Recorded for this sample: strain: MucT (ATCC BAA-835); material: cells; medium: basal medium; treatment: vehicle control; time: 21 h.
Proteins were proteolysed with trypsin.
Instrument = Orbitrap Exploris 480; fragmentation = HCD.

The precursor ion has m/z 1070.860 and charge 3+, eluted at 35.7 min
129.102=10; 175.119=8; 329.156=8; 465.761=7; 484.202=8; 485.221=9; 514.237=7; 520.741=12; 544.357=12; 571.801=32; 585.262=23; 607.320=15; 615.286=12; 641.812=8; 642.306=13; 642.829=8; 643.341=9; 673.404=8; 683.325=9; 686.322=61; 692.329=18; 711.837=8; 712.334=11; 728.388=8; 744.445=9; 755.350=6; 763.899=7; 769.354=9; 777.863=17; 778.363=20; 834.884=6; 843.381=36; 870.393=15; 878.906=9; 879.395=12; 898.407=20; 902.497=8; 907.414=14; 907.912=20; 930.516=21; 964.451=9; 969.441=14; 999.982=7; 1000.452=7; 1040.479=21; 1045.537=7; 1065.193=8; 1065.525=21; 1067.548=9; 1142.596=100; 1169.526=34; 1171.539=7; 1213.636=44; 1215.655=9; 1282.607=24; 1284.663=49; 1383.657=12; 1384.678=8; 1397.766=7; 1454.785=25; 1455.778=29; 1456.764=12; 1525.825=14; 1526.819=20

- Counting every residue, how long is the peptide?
  Peptide length = 32 residues.

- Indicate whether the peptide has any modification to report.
  Negative.

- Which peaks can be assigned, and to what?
  175.119 -> y(1) +R, 544.357 -> y(5), 673.404 -> y(6) +E, 744.445 -> y(7) +A, 930.516 -> y(8) +W, 465.761 -> y(8) 2+, 1045.537 -> y(9) +D, 1142.596 -> y(10) +P, 571.801 -> y(10) 2+, 1213.636 -> y(11) +A, 607.320 -> y(11) 2+, 1284.663 -> y(12) +A, 642.829 -> y(12) 2+, 1397.766 -> y(13) +L, 1454.785 -> y(14) +G, 1525.825 -> y(15) +A, 329.156 -> b(3) +RGD, 514.237 -> b(5) +GQ, 615.286 -> b(6) +T, 686.322 -> b(7) +A, 898.407 -> b(9) +PD, 969.441 -> b(10) +A, 485.221 -> b(10) 2+, 1040.479 -> b(11) +A, 520.741 -> b(11) 2+, 1169.526 -> b(12) +E, 585.262 -> b(12) 2+, 1282.607 -> b(13) +L, 641.812 -> b(13) 2+, 1383.657 -> b(14) +T, 692.329 -> b(14) 2+, 777.863 -> b(16) 2+ +GN, 843.381 -> b(17) 2+ +M, 878.906 -> b(18) 2+ +A, 907.414 -> b(19) 2+ +G, 683.325 -> b(14)-H2O 2+, 711.837 -> b(15)-H2O 2+, 712.334 -> b(15)-NH3 2+, 769.354 -> b(16)-NH3 2+, 870.393 -> b(18)-NH3 2+, 1065.193 -> prec-NH3 3+, 484.202 -> int PDAAE, 778.363 -> b(16) 2+ isotope, 907.912 -> b(19) 2+ isotope, 1065.525 -> prec-NH3 3+ isotope, 1455.778 -> y(14) isotope, 1526.819 -> y(15) isotope

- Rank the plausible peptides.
  RGDGQTAPDAAELTGNMAGLAAPDWAEGLKAR [99%]

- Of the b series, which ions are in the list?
  b3, b5, b6, b7, b9, b10, b11, b12, b13, b14, b16, b17, b18 and b19.